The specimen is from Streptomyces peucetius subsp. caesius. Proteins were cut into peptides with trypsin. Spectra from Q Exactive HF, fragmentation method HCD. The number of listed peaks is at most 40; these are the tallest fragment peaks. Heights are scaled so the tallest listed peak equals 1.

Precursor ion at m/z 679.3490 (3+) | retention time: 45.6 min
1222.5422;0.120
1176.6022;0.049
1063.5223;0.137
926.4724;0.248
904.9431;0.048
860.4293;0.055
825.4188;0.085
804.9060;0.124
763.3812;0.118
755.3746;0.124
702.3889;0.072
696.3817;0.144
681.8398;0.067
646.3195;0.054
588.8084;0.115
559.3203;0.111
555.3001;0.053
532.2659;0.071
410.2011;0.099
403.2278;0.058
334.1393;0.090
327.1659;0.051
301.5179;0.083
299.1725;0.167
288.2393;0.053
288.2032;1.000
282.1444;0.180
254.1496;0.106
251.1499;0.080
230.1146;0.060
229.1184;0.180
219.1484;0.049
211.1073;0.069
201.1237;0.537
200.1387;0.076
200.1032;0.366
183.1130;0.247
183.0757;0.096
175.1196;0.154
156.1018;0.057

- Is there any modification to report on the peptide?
  The answer is no.

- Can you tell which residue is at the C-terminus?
  Arginine, written R.

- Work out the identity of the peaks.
  175.1196 (y_1+), 288.2032 (y_2+), 403.2278 (y_3+), 559.3203 (y_5+), 696.3817 (y_6+), 825.4188 (y_7+), 926.4724 (y_8+), 1063.5223 (y_9+), 532.2659 (y_9++), 1176.6022 (y_10+), 588.8084 (y_10++), 646.3195 (y_11++), 681.8398 (y_12++), 755.3746 (y_13++), 804.9060 (y_14++), 229.1184 (b_2+), 860.4293 (b_8+), 211.1073 (b_2-H2O+), 282.1444 (b_3-H2O+), 410.2011 (b_4-H2O+), 201.1237 (a_2+), 200.1032 (internal AQ), 251.1499 (internal LH), 299.1725 (internal VAQ), 334.1393 (internal FAD)

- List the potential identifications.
  EVAQVFADLHTEHGVDLR
Estimated probability: 99%

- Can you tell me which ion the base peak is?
  The annotation at m/z 288.2032 is y_2+, which stands for the last 2 residues (LR), charge 1+.